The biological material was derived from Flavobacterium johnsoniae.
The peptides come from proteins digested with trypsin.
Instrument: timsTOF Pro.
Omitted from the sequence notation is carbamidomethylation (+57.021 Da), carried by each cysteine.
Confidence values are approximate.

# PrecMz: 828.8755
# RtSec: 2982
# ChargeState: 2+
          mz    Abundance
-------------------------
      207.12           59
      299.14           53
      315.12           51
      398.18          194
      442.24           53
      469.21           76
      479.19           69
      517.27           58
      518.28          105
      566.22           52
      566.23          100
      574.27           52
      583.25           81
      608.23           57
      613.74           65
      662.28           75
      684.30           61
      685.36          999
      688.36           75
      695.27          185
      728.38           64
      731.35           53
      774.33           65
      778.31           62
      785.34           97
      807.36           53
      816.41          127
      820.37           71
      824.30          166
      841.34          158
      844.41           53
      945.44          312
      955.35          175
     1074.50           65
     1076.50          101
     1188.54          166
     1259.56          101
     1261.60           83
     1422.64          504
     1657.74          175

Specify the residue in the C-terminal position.
Arginine, i.e. R.

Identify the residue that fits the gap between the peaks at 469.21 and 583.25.
The spacing comes out at 114.04. That corresponds to asparagine (N), residue mass 114.04.

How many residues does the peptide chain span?
It has 15 residues.

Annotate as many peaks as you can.
517.27,y5
685.36,y7 +PA
816.41,y8 +M
945.44,y9 +E
1074.50,y10 +E
1188.54,y11 +N
1259.56,y12 +A
1422.64,y13 +Y
398.18,b3 +AYY
469.21,b4 +A
583.25,b5 +N
841.34,b7 +EE
442.24,y4-18
566.23,b5-17
695.27,b6-17
824.30,b7-17
955.35,b8-17
207.12,a2
820.37,precursor-17^2

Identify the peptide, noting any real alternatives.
{"AYYANEEMPAGLGDR": 0.99}

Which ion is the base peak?
That's y7 at m/z 685.36, in other words the last 7 residues (PAGLGDR), charge 1+.

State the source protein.
Uncharacterized protein (SAMN05444388_103401, A0A1M5LAX0), residues 59 to 73.

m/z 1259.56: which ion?
m/z 1259.56 is identified as y12, representing the last 12 residues (ANEEMPAGLGDR), charge 1+.